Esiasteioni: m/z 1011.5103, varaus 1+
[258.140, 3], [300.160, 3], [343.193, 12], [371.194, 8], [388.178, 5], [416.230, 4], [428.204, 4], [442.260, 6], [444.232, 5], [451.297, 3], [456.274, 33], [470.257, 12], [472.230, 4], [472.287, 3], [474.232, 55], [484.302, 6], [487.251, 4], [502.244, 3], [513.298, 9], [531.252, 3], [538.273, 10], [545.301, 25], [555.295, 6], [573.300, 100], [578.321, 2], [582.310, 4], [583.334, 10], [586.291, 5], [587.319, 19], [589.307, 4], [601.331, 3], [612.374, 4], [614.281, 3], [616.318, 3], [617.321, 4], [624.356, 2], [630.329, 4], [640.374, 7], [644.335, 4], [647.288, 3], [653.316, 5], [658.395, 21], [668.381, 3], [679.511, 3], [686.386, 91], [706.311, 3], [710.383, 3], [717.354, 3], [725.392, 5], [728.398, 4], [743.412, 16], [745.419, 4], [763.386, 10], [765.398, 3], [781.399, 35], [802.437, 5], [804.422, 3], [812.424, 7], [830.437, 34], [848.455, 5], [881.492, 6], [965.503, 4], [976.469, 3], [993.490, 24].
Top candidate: MVKDVIGSY
Confidence: confident, 99%
Close rivals: none in contention
Monoisotopic mass: 1010.5107 Da | Mass error: -7.6 ppm | Cleavages seen: 7 of 8 | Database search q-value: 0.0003 | Species: Homo sapiens | Neutral mass: 1010.503 Da | Order taken from the database: M1-V2
Peaks accounted for: int IGS = 258.140, int VKD = 343.193, int VKDV = 442.260, int KDVI = 456.274, b4 = 474.232, y5 = 538.273, a5 = 545.301, b5-H2O = 555.295, b5 = 573.300, y6 = 653.316, a6 = 658.395, b6-H2O = 668.381, b6 = 686.386, b7-H2O = 725.392, b7 = 743.412, y7-H2O = 763.386, y7 = 781.399, a8 = 802.437, b8-H2O = 812.424, b8 = 830.437, precursor-H2O = 993.490

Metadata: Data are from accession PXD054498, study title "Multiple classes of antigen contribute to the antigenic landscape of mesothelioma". The sample derives from Homo sapiens. Sample conditions: material: pleural effusion cells; clinical group: epithelioid malignant pleural mesothelioma; extract: HLA class I peptides (W6/32 immunoprecipitation). Take into account that no protease digestion was applied to these peptides. Measurements were performed with Bruker Daltonics timsTOF series as the instrument.